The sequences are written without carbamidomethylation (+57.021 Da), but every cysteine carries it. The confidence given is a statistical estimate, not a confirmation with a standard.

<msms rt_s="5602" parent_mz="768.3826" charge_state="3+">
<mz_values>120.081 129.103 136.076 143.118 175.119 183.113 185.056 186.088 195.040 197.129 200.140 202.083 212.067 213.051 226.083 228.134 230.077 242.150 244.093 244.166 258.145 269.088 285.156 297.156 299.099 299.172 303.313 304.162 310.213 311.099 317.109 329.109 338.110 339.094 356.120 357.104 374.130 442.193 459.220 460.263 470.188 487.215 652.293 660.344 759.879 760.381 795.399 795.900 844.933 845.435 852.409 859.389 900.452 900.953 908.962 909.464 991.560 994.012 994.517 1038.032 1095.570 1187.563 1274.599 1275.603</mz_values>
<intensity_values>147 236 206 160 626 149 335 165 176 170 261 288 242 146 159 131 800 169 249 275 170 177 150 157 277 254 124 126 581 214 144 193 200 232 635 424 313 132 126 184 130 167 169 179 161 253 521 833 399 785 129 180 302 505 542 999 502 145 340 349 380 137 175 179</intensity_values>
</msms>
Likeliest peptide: DNSGIQVANLSSQLSEAERER (0.99)
Mods: none | Species: Mus musculus | Measured neutral mass: 2302.126 Da
Ions assigned: 175.12 is y1 | 202.08 is a2 | 212.07 is b2-H2O | 213.05 is b2-NH3 | 230.08 is b2 | 258.15 is internal-SGI | 285.16 is internal-VAN | 299.10 is b3-H2O | 299.17 is internal-GIQ | 304.16 is y2 | 317.11 is b3 | 356.12 is b4-H2O | 357.10 is b4-NH3 | 374.13 is b4 | 459.22 is a5 | 460.26 is y3 | 470.19 is b5-NH3 | 487.22 is b5 | 660.34 is y5 | 759.88 is y13 2+ | 760.38 is y13 2+ iso1 | 795.40 is y14 2+ | 795.90 is y14 2+ iso1 | 844.93 is y15 2+ | 845.44 is y15 2+ iso1 | 859.39 is y7-NH3 | 900.45 is y16-NH3 2+ | 900.95 is y16-NH3 2+ iso1 | 908.96 is y16 2+ | 909.46 is y16 2+ iso1 | 994.01 is y18 2+ | 994.52 is y18 2+ iso1 | 1187.56 is y10-NH3 | 1274.60 is y11-NH3 | 1275.60 is y11-NH3 iso1

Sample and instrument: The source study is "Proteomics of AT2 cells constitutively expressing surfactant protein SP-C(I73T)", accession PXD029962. Sample from Mus musculus. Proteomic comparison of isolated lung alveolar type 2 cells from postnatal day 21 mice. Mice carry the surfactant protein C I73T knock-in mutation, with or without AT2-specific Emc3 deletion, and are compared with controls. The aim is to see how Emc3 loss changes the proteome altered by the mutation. Sample conditions: strain: C57BL/6J; material: isolated lung alveolar type 2 cells; genotype: Sftpc I73T knock-in (I73T/CreERT). Proteolysis was carried out with trypsin. The spectra come from Q Exactive HF, and fragmentation was by HCD.